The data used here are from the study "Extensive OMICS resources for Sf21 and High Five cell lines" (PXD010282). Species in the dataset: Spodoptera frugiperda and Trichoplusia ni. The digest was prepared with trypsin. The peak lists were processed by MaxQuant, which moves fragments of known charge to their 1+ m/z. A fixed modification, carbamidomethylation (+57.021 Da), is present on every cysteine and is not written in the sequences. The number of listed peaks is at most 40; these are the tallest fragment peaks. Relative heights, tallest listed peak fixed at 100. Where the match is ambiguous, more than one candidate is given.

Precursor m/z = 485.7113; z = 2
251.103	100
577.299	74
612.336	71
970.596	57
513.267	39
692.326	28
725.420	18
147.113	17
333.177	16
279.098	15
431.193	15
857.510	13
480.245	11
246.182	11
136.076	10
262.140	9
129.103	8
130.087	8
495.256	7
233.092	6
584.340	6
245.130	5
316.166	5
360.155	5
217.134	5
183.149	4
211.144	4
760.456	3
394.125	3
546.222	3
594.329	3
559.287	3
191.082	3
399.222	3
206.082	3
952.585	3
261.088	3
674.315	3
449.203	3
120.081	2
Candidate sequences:
#1 DYDPFADK, 0.99
Mods: none; Theoretical neutral mass: 969.4080 Da; Error: +0.1 ppm; Cleavages seen: 6 of 7; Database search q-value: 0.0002; Neutral mass: 969.408 Da; Order not shown by the fragments: D1-Y2
What each peak is:
147.113 y1+
262.140 y2+
333.177 y3+
480.245 y4+
577.299 y5+
692.326 y6+
279.098 b2+
394.125 b3+
129.103 y1-H2O+
130.087 y1-NH3+
559.287 y5-H2O+
674.315 y6-H2O+
261.088 b2-H2O+
251.103 a2+
217.134 int PF-CO
245.130 int PF
316.166 int PFA
360.155 int DPF
431.193 int DPFA
120.081 imm(F)
136.076 imm(Y)